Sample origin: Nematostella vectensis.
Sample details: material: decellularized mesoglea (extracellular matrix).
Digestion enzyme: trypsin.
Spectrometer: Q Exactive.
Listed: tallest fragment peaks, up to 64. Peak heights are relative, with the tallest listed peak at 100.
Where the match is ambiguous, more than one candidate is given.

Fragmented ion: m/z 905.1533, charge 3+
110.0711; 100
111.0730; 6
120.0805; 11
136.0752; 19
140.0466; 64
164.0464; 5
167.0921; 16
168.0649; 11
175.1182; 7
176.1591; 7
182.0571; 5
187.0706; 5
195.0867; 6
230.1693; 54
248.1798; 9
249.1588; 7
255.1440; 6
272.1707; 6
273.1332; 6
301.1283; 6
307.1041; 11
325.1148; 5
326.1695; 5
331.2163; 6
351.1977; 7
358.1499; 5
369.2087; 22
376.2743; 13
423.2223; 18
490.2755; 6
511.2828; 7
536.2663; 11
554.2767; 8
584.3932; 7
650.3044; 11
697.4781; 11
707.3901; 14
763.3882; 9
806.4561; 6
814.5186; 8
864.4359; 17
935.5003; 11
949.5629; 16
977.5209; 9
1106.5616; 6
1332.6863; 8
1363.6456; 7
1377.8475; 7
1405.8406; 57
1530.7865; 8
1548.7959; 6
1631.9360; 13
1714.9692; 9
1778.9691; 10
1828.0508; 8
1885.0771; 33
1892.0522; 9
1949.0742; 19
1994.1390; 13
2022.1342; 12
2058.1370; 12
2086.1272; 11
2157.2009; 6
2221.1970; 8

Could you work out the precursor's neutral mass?
2712.438 Da, from (m/z − 1.00728) × 3.

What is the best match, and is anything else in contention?
[TMT6plex]-TFTQVEIK[TMT6plex]PEM[Oxidation]IGHYLGEF, 0.85

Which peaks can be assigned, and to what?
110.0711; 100 imm H
111.0730; 6 imm H isotope
120.0805; 11 imm F
136.0752; 19 imm Y
140.0466; 64 ?
164.0464; 5 ?
167.0921; 16 ?
168.0649; 11 ?
175.1182; 7 ?
176.1591; 7 ?
182.0571; 5 ?
187.0706; 5 ?
195.0867; 6 ?
230.1693; 54 cleaved tag
248.1798; 9 ?
249.1588; 7 ?
255.1440; 6 ?
272.1707; 6 ?
273.1332; 6 ?
301.1283; 6 ?
307.1041; 11 ?
325.1148; 5 ?
326.1695; 5 ?
331.2163; 6 b1
351.1977; 7 ?
358.1499; 5 GHY internal
369.2087; 22 ?
376.2743; 13 ?
423.2223; 18 ?
490.2755; 6 ?
511.2828; 7 ?
536.2663; 11 ?
554.2767; 8 ?
584.3932; 7 ?
650.3044; 11 ?
697.4781; 11 ?
707.3901; 14 b4
763.3882; 9 ?
806.4561; 6 b5
814.5186; 8 ?
864.4359; 17 ?
935.5003; 11 b6
949.5629; 16 ?
977.5209; 9 ?
1106.5616; 6 ?
1332.6863; 8 ?
1363.6456; 7 ?
1377.8475; 7 a8
1405.8406; 57 b8
1530.7865; 8 ?
1548.7959; 6 ?
1631.9360; 13 b10
1714.9692; 9 b11-CH4SO
1778.9691; 10 b11
1828.0508; 8 b12-CH4SO
1885.0771; 33 b13-CH4SO
1892.0522; 9 b12
1949.0742; 19 b13
1994.1390; 13 ?
2022.1342; 12 b14-CH4SO
2058.1370; 12 a14
2086.1272; 11 b14
2157.2009; 6 ?
2221.1970; 8 ?

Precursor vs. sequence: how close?
The theoretical value, m/z 905.1486, yields a relative error of +5.2 ppm.